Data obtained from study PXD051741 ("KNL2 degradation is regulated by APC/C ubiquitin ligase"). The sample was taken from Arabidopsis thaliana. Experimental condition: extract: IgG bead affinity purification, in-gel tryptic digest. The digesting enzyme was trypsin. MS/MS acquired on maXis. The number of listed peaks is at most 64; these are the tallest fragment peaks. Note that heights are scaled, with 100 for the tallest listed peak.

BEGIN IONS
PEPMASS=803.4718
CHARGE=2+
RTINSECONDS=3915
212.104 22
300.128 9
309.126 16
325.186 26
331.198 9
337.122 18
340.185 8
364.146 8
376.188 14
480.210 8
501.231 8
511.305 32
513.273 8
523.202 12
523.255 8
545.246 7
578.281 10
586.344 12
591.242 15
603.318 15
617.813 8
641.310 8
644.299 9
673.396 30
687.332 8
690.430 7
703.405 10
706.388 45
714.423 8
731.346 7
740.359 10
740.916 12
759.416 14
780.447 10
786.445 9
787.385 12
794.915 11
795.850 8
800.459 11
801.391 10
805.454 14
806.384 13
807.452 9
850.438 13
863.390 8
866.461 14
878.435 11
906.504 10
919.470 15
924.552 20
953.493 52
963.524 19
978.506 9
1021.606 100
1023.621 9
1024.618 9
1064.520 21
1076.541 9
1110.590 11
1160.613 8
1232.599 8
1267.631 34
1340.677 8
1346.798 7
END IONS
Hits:
- LFPNIPPLIEVPTR | fairly high
Mods: none
Formula: C77H124N18O19
Error: +0.0 ppm
Explained intensity: 22%
Backbone bonds with an ion: 3 of 13
Neutral mass: 1604.929 Da
Matched peaks:
- 325.186: int PNI
- 511.305: y9++
- 673.396: y12++
- 924.552: y8
- 1021.606: y9